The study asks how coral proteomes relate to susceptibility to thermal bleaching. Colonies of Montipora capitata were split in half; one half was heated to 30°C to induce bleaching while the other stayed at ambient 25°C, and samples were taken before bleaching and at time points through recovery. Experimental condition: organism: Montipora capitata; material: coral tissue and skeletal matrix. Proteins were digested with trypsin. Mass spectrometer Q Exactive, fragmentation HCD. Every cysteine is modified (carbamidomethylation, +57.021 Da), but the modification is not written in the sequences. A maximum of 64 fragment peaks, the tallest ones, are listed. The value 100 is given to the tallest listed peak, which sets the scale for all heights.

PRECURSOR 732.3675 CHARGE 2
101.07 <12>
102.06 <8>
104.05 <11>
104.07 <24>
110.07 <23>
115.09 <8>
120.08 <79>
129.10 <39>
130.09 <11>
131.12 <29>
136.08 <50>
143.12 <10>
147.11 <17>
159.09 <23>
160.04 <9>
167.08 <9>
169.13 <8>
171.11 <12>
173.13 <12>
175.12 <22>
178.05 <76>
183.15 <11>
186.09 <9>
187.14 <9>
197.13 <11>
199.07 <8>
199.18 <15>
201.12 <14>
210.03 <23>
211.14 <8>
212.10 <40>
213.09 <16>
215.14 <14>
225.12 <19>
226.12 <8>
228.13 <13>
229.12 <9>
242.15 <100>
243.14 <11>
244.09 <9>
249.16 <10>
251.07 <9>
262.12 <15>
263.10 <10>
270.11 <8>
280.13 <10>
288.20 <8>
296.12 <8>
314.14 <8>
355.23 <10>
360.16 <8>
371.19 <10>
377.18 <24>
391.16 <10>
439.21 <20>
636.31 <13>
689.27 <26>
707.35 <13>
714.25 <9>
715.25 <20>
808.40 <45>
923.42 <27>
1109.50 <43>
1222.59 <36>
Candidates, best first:
#1 LQIWDTAGQERF	weak
#2 LQLWDTAGQERF	very weak
#3 IQLWDTAGQERF	very weak
The sequence fits with Ile and with Leu.
Explained peaks for the first candidate: 636.31 (y5) | 707.35 (y6) | 808.40 (y7) | 923.42 (y8) | 1109.50 (y9) | 1222.59 (y10) | 242.15 (b2) | 355.23 (b3) | 225.12 (b2-17) | 101.07 (imm. Q) | 102.06 (imm. E) | 120.08 (imm. F) | 159.09 (imm. W)